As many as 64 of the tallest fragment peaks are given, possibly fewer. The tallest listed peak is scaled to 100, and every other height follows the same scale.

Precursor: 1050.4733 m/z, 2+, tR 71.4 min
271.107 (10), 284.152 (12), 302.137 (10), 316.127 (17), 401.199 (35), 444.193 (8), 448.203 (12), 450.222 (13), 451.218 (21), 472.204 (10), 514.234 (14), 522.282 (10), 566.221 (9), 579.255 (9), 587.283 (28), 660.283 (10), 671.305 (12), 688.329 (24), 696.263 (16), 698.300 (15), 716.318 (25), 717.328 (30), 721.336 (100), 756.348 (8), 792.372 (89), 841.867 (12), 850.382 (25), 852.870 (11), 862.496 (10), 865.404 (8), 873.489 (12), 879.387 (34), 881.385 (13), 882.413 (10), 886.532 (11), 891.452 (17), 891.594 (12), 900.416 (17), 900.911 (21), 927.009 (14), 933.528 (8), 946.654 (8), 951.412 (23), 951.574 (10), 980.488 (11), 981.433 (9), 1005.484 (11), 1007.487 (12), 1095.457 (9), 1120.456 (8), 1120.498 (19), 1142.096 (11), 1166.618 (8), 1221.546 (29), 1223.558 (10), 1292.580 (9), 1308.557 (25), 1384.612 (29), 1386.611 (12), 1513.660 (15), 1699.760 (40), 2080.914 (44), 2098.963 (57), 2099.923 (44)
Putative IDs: {"DSVVWEYTDNVAGDVDSTK": "99%"}
Mods: none | Calculated mass: 2098.9331 Da | Mass error: -0.5 ppm | Intensity explained: 50% | Backbone bonds with an ion: 11 of 18 | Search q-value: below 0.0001 | Source protein: RNA uridylyltransferase (TUT7, A0A3Q1MQL4) | Neutral mass: 2098.932 Da | Order not fixed by the main ion series: D1-V3, G13-V15, D16-K19
Assigned peaks: b_3 302.137; internal WE 316.127; b_4 401.199; y_4 450.222; b_5 587.283; a_6 688.329; b_6-H2O 698.300; b_6 716.318; y_7 721.336; y_8 792.372; y_15-NH3++ 841.867; y_15++ 850.382; b_7 879.387; y_9 891.452; y_10 1005.484; b_9 1095.457; y_11 1120.498; y_12 1221.546; b_11 1308.557; y_13 1384.612; y_14 1513.660; y_15 1699.760

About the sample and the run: Taxon: Bos taurus. Digestion protease: trypsin. Data acquired on timsTOF Pro.